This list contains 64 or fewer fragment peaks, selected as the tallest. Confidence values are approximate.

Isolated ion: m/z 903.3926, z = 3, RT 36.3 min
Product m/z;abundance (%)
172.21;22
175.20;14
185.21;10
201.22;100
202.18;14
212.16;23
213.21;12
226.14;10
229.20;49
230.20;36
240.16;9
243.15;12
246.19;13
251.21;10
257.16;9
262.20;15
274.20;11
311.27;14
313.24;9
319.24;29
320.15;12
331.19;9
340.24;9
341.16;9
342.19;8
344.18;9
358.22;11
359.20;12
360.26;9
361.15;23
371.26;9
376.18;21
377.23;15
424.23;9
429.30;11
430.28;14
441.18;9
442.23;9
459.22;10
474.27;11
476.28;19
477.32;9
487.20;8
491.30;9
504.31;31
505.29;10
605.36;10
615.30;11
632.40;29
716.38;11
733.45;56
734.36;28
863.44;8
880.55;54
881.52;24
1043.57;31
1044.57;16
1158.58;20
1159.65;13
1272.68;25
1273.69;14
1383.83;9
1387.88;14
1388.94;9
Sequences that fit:
- DIMNDFNQQTTQNDYFTQQNSR (prob. 0.99)
PTMs: none
Calculated monoisotopic mass: 2707.1569 Da
Precursor error: -0.3 ppm
Explained intensity: 54%
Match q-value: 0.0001
From protein: Uncharacterized protein DDB_G0283357 (LOC725387, A0A7M7FYQ3)
Residues: 585-606
Precursor neutral mass: 2707.156 Da
Residues whose order the peaks leave open: D1-I2, M3-N4, D5-Q12
Fragment annotation: {"a2": 201.22, "y6": 733.45, "y7": 880.55, "b2": 229.20, "y4": 504.31, "y8": 1043.57, "y5": 632.40, "y6 isotope": 734.36, "y10": 1272.68, "y7 isotope": 881.52, "y3": 376.18, "y9": 1158.58, "y8 isotope": 1044.57, "y2": 262.20, "y1": 175.20, "y10 isotope": 1273.69, "y9 isotope": 1159.65, "y3-NH3": 359.20, "y3-H2O": 358.22, "b4": 474.27, "y6-NH3": 716.38, "y4 isotope": 505.29, "y7-NH3": 863.44}

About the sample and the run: The origin of the sample is Apis mellifera. Conditions of this sample: material: hemocytes; extract: cell-surface tryptic shaving peptides. Digestion was done with trypsin. Measured on Orbitrap Exploris 240 (HCD). Fragment tolerance: 0.5 m/z.